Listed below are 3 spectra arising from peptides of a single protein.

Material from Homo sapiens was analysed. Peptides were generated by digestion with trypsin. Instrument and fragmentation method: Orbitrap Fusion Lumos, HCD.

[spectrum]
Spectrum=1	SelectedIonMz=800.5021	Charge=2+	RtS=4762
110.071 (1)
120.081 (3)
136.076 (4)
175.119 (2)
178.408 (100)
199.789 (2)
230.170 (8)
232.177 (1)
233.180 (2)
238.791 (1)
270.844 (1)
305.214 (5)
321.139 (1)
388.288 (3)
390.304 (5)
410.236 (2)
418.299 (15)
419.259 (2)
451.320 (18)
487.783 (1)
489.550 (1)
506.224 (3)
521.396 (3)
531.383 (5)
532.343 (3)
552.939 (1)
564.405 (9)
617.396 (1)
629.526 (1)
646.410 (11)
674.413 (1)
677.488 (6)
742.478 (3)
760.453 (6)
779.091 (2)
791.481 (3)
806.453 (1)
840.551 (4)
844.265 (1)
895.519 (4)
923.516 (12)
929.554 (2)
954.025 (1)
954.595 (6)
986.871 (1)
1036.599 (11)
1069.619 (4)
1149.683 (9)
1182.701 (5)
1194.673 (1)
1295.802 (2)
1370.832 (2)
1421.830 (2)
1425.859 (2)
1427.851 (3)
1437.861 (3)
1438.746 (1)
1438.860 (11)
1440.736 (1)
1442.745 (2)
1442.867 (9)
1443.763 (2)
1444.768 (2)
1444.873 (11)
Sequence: [TMTpro]-LLDNYLIK[TMTpro] [very high, 99%]
Ions assigned: y1 (451.32), y2 (564.41), y3 (677.49), y4 (840.55), y5 (954.60), y6 (1069.62), y7 (1182.70), b1 (418.30), b2 (531.38), b3 (646.41), b4 (760.45), b5 (923.52), b6 (1036.60), b7 (1149.68), a1 (390.30), a5 (895.52), LDNY internal (506.22), immonium Y (136.08), tag ion (305.21)

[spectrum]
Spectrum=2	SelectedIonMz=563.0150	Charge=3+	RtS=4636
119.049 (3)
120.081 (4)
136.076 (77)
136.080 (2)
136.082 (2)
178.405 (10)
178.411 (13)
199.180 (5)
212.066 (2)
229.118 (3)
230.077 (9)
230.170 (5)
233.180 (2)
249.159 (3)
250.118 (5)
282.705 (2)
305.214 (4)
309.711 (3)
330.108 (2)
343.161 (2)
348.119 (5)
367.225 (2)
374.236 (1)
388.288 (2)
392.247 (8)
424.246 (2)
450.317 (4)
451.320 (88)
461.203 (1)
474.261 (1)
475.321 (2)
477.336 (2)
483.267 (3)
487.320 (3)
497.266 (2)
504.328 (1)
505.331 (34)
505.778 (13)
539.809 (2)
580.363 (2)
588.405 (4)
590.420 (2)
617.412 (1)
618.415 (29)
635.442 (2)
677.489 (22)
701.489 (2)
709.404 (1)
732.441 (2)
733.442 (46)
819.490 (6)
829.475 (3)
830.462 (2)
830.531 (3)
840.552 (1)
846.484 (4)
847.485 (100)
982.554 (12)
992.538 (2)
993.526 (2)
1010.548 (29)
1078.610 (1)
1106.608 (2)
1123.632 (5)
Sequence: [TMTpro]-SLLDNYLIK[TMTpro] [very high, 99%]
Ions assigned: y1 (451.32), y2++ (282.71), y3 (677.49), y4 (840.55), b1 (392.25), b2 (505.33), b3 (618.42), b4 (733.44), b5 (847.49), b6 (1010.55), b7 (1123.63), b2-H2O (487.32), b5-H2O (829.48), b5-NH3 (830.46), b6-H2O (992.54), b6-NH3 (993.53), b7-NH3 (1106.61), a2 (477.34), a3 (590.42), a5 (819.49), a6 (982.55), LD internal (229.12), DN internal (230.08), LDN internal (343.16), immonium Y (136.08), tag ion (305.21)

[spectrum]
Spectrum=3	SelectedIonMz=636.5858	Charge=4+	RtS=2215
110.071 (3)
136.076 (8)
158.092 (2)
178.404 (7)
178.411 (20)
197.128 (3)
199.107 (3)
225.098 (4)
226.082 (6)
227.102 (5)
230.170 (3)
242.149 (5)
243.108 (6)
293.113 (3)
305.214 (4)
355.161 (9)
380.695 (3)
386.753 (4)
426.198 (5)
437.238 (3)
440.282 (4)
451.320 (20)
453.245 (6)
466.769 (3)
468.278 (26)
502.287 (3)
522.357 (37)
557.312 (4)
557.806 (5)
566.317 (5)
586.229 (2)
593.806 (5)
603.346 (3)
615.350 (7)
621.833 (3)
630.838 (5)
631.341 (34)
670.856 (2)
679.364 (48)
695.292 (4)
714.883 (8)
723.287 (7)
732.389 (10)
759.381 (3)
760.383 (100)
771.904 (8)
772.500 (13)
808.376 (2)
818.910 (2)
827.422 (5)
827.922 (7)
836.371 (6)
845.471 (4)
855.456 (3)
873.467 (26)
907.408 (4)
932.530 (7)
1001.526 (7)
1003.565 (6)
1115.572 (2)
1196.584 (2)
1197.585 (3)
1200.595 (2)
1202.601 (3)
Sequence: [TMTpro]-YYEIQNAPEQAC[Carbamidomethyl]HLAK[TMTpro] [very high, 99%]
Ions assigned: y1 (451.32), y2 (522.36), y4 (772.50), y4++ (386.75), y5 (932.53), y5++ (466.77), y6 (1003.57), y6++ (502.29), y7++ (566.32), y8++ (630.84), y9++ (679.36), y9+++ (453.25), y10++ (714.88), y11++ (771.90), b1 (468.28), b2 (631.34), b3 (760.38), b4 (873.47), b5 (1001.53), b6 (1115.57), y7-NH3++ (557.81), y8-H2O++ (621.83), y9-NH3++ (670.86), y12-NH3++ (827.42), b4-H2O (855.46), a1 (440.28), a2 (603.35), a3 (732.39), a4 (845.47), PE-CO internal (199.11), PE internal (227.10), IQ internal (242.15), QN internal (243.11), YE internal (293.11), PEQ internal (355.16), APEQ internal (426.20), PEQAC[Carbamidomethyl] internal (586.23), PEQAC[Carbamidomethyl]H internal (723.29), immonium H (110.07), immonium Y (136.08), tag ion (305.21), y12-NH3++ isotope (827.92)

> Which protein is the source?
14-3-3 protein gamma (YWHAG, P61981).

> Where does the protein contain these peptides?
SLLDNYLIK (102-110), LLDNYLIK (103-110), YYEIQNAPEQACHLAK (183-198).

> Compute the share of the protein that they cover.
25 of 247 amino acid residues (10%).